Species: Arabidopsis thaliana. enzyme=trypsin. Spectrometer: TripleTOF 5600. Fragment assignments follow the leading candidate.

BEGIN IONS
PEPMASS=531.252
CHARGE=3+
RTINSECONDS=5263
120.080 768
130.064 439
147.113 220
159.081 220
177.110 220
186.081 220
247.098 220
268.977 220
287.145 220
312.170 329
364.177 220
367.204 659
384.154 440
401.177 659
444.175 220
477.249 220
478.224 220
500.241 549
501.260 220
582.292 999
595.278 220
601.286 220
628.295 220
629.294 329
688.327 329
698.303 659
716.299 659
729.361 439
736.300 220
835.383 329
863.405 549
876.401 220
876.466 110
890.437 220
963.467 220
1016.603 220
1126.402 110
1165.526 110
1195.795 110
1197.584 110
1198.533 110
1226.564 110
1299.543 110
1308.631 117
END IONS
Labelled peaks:
582.292  y5
120.080  immonium F
367.204  y3
401.177  b3
698.303  b6-H2O
716.299  b6
500.241  b4
863.405  b7
384.154  b3-NH3
729.361  y6
629.294  b5
688.327  a6
147.113  y1
477.249  y4-H2O
478.224  y4-NH3
876.401  y7
963.467  y8
Top hit: REDVESFFSQYGK
P(correct): 0.99
Modifications: none; Chemical formula: C71H102N18O24; Theoretical neutral mass: 1590.7314 Da; Explained intensity: 60%; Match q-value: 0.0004; Precursor neutral mass: 1590.734 Da